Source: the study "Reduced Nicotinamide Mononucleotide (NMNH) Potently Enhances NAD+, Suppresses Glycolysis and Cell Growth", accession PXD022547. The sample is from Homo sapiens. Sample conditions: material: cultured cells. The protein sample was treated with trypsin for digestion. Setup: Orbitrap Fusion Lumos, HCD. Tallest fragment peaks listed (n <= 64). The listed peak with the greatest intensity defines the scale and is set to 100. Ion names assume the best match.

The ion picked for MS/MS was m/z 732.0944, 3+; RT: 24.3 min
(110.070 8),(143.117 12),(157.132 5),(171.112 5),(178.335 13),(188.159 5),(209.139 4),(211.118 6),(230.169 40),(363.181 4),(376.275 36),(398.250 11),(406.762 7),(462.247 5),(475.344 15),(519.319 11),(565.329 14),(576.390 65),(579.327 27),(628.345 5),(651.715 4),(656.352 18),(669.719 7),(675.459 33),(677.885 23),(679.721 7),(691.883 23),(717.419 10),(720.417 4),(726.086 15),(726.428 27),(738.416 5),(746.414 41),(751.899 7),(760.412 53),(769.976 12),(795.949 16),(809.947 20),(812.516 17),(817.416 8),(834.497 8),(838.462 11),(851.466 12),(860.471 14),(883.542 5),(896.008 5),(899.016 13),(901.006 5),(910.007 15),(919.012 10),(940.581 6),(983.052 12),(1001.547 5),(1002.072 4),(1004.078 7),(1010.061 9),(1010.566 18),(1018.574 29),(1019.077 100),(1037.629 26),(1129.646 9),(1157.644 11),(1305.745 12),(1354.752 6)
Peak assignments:
110.070 → imm H
143.117 → a(2)+
171.112 → b(2)+
230.169 → whole tag
363.181 → b(7)-H2O++
376.275 → y(1)+
398.250 → b(4)+
406.762 → y(5)++
462.247 → internal-PGAHV
475.344 → y(2)+
519.319 → y(8)++
576.390 → y(3)+
579.327 → b(9)++
651.715 → y(14)+++
675.459 → y(4)+
691.883 → b(12)++
726.086 → precursor-H2O+++
751.899 → b(13)-NH3++
760.412 → b(13)++
769.976 → y(11)++
809.947 → b(14)++
812.516 → y(5)+
834.497 → y(12)++
851.466 → b(15)-H2O++
860.471 → b(15)++
899.016 → y(13)++
901.006 → b(16)-H2O++
910.007 → b(16)++
940.581 → y(7)+
1004.078 → y(15)-NH3++
1037.629 → y(8)+
1129.646 → a(9)+
1157.644 → b(9)+
Candidate: AVAREESGK[TMT6plex]PGAHVTVK[TMT6plex], firm
Modifications: a TMT 6/10/11-plex tag on K9 and a TMT 6/10/11-plex tag on K17; Monoisotopic mass: 2193.2635 Da; Bonds covered: 12 of 16; Source protein: Heterogeneous nuclear ribonucleoproteins A2/B1 (HNRNPA2B1, P22626); Protein positions: 96-112; Organism: Homo sapiens; Observed mass: 2193.261 Da